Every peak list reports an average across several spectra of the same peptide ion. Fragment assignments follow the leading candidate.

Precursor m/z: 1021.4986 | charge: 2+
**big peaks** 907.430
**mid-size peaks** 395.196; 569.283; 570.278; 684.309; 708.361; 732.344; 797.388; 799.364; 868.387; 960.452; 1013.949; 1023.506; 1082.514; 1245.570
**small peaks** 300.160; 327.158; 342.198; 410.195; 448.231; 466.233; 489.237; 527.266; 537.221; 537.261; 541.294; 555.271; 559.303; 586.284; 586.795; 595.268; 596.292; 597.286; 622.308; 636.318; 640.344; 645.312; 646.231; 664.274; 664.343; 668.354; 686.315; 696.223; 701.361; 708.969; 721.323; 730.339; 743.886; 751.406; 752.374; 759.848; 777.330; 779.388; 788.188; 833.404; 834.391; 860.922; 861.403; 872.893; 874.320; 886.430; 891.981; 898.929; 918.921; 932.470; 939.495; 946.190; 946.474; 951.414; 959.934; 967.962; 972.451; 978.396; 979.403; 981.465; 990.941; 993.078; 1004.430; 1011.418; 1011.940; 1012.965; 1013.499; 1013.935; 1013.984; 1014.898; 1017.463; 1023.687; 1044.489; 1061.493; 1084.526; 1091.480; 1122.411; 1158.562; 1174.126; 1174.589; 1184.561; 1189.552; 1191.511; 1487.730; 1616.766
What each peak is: y3 +YGR 395.196 | y4 +A 466.233 | y5 +E 595.268 | y6 +I 708.361 | y7 +C[Carbamidomethyl] 868.387 | y8 +I 981.465 | y9 +T 1082.514 | y10 +Y 1245.570 | y15^2 907.430 | b5 555.271 | b6 +E 684.309 | b7 +L 797.388 | b8 +Y 960.452 | b9 +T 1061.493 | b10 +I 1174.589 | y13-H2O^2 799.364 | y15-NH3^2 898.929 | b5-H2O 537.261 | b7-H2O 779.388 | b9-NH3 1044.489 | a5 527.266 | a8 932.470 | parent-NH3^2 1012.965 | PTQ internal 327.158 | PTQEL internal 569.283 | PTQELY internal 732.344 | PTQEL internal iso1 570.278
Top hit: VEPTQELYTIC[Carbamidomethyl]IEAYGR
Probability: 0.99
Modifications: carbamidomethylation on C11
Formula: C90H140N22O30S
Backbone bonds with an ion: 11 of 16

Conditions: Sample species: Zea mays. Tandem mass spectra were obtained by CID.